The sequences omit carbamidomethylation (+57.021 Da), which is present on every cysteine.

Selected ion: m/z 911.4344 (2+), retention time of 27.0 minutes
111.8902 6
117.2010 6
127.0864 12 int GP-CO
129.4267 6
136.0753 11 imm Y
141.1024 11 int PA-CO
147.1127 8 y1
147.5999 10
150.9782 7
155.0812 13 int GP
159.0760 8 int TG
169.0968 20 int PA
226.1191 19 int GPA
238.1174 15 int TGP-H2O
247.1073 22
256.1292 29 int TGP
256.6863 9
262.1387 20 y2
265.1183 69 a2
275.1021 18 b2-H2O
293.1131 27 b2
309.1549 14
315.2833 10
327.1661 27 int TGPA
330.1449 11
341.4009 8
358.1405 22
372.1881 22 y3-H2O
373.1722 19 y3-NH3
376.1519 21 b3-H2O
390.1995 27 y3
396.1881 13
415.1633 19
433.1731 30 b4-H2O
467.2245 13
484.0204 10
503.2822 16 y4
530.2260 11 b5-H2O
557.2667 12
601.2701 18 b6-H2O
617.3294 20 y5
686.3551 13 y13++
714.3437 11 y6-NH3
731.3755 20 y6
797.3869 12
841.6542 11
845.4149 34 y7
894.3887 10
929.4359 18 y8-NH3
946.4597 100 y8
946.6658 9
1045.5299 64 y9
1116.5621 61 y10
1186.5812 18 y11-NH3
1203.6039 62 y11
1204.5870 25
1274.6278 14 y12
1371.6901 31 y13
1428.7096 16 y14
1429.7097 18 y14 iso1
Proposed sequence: EYTGPASAVTNNNIQDK
Conf.: near certain
Other contenders: n/a
Formula: C76H120N22O30
Mass error: +0.1 ppm
Intensity explained: 79%
Bonds covered: 15 of 16
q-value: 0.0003
Order taken from the database: E1-Y2

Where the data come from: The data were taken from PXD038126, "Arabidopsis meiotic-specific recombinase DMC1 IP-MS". Sample source (organism): Arabidopsis thaliana. The study searched for regulators of the meiotic recombinase DMC1 stability in Arabidopsis by anti-FLAG immunoprecipitation-mass spectrometry of DMC1-FLAG transgenic plants, with empty-vector (FLAG) plants used to remove background interactors. Candidate interactors were analysed for GO enrichment and DMC1 ubiquitination sites were mapped. The sample: treatment: anti-FLAG immunoprecipitation. The peptides come from proteins digested with trypsin. The instrument was Orbitrap Fusion Lumos, and the fragmentation method was HCD.